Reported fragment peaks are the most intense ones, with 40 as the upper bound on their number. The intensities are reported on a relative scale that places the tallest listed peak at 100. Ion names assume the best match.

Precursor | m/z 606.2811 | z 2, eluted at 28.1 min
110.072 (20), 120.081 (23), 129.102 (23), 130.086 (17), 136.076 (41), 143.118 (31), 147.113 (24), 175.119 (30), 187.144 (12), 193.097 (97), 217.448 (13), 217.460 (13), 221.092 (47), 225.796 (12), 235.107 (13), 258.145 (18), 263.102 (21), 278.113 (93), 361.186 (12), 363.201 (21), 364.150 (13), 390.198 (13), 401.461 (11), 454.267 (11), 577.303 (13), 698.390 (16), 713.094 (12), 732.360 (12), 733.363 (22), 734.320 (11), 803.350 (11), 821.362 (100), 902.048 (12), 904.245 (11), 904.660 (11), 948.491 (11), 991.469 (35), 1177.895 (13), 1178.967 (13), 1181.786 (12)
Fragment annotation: 147.113 [y1 +K] | 390.198 [y3 +NE] | 821.362 [y8] | 991.469 [y10 +GL] | 221.092 [b2 +GY] | 278.113 [b3 +G] | 129.102 [y1-H2O] | 130.086 [y1-NH3] | 258.145 [y2-H2O] | 803.350 [y8-H2O] | 193.097 [a2] | 136.076 [imm Y]
Best match: GYGLSEGSANEK (99%)
Theoretical neutral mass: 1210.5466 Da
Error: +0.9 ppm
Source protein: Predicted alpha/beta hydrolase BEM46 (A0A0F7SWE0)
Precursor neutral mass: 1210.548 Da

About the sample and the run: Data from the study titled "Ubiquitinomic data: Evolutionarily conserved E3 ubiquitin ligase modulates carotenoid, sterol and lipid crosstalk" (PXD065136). Species of origin: Phaffia rhodozyma. Conditions of this sample: strain: CBS 6938; material: cells; time: 12 h culture; extract: K-ε-GG ubiquitin remnant peptide enrichment. Digestion enzyme: trypsin. Setup: Q Exactive HF-X, HCD.